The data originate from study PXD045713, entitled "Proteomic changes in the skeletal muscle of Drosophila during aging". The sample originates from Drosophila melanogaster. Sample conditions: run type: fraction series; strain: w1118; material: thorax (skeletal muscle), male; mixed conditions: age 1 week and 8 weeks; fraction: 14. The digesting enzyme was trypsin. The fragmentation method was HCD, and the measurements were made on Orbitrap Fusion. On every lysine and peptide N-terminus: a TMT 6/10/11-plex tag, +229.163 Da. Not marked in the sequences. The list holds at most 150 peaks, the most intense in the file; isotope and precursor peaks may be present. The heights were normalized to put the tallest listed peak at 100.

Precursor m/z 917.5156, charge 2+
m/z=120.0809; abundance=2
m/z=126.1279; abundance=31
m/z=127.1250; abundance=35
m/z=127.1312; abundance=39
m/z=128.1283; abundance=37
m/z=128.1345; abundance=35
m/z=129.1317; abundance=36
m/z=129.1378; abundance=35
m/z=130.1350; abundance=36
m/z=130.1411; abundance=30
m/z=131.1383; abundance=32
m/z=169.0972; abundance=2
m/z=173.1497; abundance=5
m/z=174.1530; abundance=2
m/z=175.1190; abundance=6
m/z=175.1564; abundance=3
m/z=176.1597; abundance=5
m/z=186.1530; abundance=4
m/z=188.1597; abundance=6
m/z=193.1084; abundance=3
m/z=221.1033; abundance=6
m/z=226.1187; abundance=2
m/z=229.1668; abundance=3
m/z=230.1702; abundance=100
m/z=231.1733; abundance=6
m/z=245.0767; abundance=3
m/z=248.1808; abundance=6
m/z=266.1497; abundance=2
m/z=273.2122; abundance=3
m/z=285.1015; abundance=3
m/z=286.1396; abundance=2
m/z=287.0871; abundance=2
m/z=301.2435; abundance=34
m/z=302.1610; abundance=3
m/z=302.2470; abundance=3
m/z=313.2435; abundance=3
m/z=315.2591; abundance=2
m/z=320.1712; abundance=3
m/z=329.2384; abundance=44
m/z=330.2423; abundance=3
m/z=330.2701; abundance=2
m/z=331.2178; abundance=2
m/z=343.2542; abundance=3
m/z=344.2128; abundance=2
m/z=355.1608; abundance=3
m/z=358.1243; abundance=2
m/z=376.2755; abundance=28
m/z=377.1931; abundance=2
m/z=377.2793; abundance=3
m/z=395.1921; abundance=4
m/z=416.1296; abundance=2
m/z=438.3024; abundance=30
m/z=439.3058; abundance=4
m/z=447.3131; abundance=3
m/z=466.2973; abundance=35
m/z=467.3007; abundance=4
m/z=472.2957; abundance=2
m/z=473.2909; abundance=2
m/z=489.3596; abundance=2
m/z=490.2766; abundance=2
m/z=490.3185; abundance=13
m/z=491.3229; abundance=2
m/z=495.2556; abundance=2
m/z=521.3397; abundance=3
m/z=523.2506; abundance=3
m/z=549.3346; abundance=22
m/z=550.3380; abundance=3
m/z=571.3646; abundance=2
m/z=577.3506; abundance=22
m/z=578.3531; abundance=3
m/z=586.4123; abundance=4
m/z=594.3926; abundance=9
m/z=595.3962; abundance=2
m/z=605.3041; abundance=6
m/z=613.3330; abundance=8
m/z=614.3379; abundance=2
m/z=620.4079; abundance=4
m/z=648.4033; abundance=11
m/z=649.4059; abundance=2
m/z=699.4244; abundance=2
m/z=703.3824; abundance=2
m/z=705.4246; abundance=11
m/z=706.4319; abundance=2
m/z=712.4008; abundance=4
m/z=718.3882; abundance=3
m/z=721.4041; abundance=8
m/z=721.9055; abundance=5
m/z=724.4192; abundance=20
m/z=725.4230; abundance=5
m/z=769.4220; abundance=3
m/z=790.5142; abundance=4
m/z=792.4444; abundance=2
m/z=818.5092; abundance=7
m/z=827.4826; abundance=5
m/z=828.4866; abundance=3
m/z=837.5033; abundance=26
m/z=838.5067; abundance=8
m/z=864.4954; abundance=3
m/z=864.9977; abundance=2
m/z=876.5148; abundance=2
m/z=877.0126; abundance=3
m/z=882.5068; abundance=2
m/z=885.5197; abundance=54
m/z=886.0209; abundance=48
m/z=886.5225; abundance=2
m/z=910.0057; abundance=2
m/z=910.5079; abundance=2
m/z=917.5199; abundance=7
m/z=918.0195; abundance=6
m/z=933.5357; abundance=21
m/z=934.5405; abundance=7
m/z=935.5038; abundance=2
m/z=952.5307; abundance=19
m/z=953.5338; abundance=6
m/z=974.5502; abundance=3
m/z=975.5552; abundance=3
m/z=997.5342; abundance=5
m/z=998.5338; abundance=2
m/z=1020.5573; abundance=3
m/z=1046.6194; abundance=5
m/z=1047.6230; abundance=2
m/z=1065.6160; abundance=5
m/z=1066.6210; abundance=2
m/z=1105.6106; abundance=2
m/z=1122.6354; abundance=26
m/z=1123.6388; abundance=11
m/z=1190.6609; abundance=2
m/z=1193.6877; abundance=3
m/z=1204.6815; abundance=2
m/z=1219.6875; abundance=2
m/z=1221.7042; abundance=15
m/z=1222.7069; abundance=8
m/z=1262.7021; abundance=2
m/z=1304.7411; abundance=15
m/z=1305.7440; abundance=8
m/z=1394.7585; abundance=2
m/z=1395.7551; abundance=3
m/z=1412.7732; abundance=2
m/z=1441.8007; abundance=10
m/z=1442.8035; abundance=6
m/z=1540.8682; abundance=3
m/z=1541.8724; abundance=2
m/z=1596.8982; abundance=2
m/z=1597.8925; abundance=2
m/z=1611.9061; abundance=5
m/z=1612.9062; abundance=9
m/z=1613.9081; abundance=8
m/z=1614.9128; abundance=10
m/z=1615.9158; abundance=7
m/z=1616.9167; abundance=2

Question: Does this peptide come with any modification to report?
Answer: Yes, it bears oxidation on M3.

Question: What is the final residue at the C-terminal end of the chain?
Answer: Lysine (K)

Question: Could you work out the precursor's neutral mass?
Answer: Take the m/z, subtract 1.00728, multiply what remains by 2, and you get 1833.017 Da.

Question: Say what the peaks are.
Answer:
- imm. F, 120.0809
- tag reporter, 126.1279
- tag reporter, 127.1250
- tag reporter, 127.1312
- tag reporter, 128.1283
- tag reporter, 128.1345
- tag reporter, 129.1317
- tag reporter, 129.1378
- tag reporter, 130.1350
- tag reporter, 130.1411
- tag reporter, 131.1383
- cleaved tag, 230.1702
- cleaved tag isotope, 231.1733
- int. HM(+15.99), 285.1015
- int. GID, 286.1396
- a1, 301.2435
- a1 isotope, 302.2470
- b1, 329.2384
- b1 isotope, 330.2423
- y1, 376.2755
- y1 isotope, 377.2793
- a2, 438.3024
- a2 isotope, 439.3058
- b2, 466.2973
- b2 isotope, 467.3007
- y2-NH3, 473.2909
- y2, 490.3185
- y2 isotope, 491.3229
- b3-CH4SO, 549.3346
- b3-CH4SO isotope, 550.3380
- y3, 577.3506
- y3 isotope, 578.3531
- b3, 613.3330
- b3 isotope, 614.3379
- b4-CH4SO, 648.4033
- b4-CH4SO isotope, 649.4059
- b5-CH4SO, 705.4246
- b5-CH4SO isotope, 706.4319
- b4, 712.4008
- y4, 724.4192
- y4 isotope, 725.4230
- b5, 769.4220
- b6-CH4SO, 818.5092
- y5, 837.5033
- y5 isotope, 838.5067
- b6-H2O, 864.4954
- b6, 882.5068
- precursor-CH4SO++, 885.5197
- precursor-CH4SO++ isotope, 886.0209
- precursor-CH4SO++ 2nd isotope, 886.5225
- precursor++, 917.5199
- precursor++ isotope, 918.0195
- b7-CH4SO, 933.5357
- b7-CH4SO isotope, 934.5405
- y6-NH3, 935.5038
- y6, 952.5307
- y6 isotope, 953.5338
- b7, 997.5342
- b7 isotope, 998.5338
- b8-CH4SO, 1046.6194
- b8-CH4SO isotope, 1047.6230
- y7, 1065.6160
- y7 isotope, 1066.6210
- y8-NH3, 1105.6106
- y8, 1122.6354
- y8 isotope, 1123.6388
- b9-CH4SO, 1193.6877
- y9-NH3, 1204.6815
- y9, 1221.7042
- y9 isotope, 1222.7069
- y10-CH4SO, 1304.7411
- y10-CH4SO isotope, 1305.7440
- b11-CH4SO, 1394.7585
- b11-CH4SO isotope, 1395.7551
- y11-CH4SO, 1441.8007
- y11-CH4SO isotope, 1442.8035

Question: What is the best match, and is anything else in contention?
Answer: {"VHM(+15.99)VGIDIFSNK": "99%"}

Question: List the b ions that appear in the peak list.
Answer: b1, b2, b3, b4, b5, b6 and b7.

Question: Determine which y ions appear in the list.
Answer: y1, y2, y3, y4, y5, y6, y7, y8 and y9.

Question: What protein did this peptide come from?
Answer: Eukaryotic translation initiation factor 5A (eEF5, Q9GU68), residues 57 to 68.